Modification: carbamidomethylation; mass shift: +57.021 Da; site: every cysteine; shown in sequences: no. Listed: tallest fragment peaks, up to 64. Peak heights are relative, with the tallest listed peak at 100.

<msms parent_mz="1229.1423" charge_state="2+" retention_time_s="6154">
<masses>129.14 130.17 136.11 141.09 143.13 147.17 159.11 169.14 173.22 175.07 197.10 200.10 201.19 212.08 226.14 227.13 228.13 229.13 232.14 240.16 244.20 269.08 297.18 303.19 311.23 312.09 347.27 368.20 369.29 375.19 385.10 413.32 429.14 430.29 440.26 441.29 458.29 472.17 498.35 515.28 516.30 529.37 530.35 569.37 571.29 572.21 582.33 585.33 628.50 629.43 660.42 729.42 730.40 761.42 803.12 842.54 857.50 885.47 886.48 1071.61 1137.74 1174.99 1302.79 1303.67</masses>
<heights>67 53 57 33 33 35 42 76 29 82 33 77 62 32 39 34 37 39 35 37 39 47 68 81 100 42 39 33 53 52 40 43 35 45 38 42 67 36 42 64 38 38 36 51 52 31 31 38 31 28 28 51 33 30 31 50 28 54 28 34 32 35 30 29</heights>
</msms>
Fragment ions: Imm-Y (136.11), b2 (143.13), y1 (175.07), y2-H2O (228.13), a3 (244.20), y3 (303.19), b4 (369.29), y5 (515.28), b6 (582.33), y6 (628.50), y7 or b7 (729.42), b8 (842.54), y9 (885.47), y9 isotope (886.48), y11 (1071.61)
Putative peptide: AAEPVNFLPGQYVSVGVTLPDGAR
Confidence in the match: 0.90
PTMs: none
Molecular formula: C111H173N29O34
Theoretical neutral mass: 2456.2700 Da
Mass error: +0.0 ppm
Intensity explained: 26%
Backbone bonds with an ion: 10 of 23
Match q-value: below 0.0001
Protein match: nitric oxide dioxygenase (MSMEG_1336, A0QS38)
Organism: Mycolicibacterium smegmatis
Observed mass: 2456.270 Da
Order taken from the database: E3-P4, V5-N6, F7-L8, P9-V13, S14-V15, G16-T18, P20-D21, G22-A23

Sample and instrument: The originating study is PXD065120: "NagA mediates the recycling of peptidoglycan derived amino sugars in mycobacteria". The material is from Mycolicibacterium smegmatis. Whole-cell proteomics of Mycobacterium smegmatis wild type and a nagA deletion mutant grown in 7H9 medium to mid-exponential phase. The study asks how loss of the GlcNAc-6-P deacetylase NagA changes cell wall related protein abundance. Sample details: material: whole cells; medium: Middlebrook 7H9; time: mid-exponential phase (OD600 0.8); genotype: wild type. Protease used: trypsin. The mass spectrometer was Orbitrap Fusion. MS2 resolution: low (0.5 m/z tolerance).